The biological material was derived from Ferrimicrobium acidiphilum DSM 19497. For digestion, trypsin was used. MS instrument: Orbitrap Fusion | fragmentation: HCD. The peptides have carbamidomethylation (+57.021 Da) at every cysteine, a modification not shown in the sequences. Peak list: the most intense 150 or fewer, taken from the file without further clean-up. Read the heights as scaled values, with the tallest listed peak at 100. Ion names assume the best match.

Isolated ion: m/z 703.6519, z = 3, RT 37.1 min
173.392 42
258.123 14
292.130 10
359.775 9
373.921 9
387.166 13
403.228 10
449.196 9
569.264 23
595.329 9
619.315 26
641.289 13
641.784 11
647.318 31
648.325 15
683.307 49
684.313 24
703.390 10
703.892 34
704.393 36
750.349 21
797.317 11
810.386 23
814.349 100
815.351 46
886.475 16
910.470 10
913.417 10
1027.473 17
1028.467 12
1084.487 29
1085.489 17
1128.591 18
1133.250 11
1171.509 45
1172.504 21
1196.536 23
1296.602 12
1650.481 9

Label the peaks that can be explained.
814.349: y7, 683.307: y6, 815.351: y7 M+1, 1171.509: y12, 647.318: b5, 1084.487: y11, 684.313: y6 M+1, 810.386: b6, 569.264: y5, 1196.536: b11, 1172.504: y12 M+1, 750.349: y7-CH4SO, 1085.489: y11 M+1, 1027.473: y10, 648.325: b5 M+1, 258.123: b2, 387.166: b3, 641.289: y13-H2O(2+), 797.317: y7-NH3, 913.417: y8, 292.130: int. YQ

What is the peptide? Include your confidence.
WAEFLYQSGGGVMNSTM(+15.99)SK
Posterior probability: 0.99
Other contenders: -

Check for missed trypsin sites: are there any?
None.

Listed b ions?
b2, b3, b5, b6 and b11.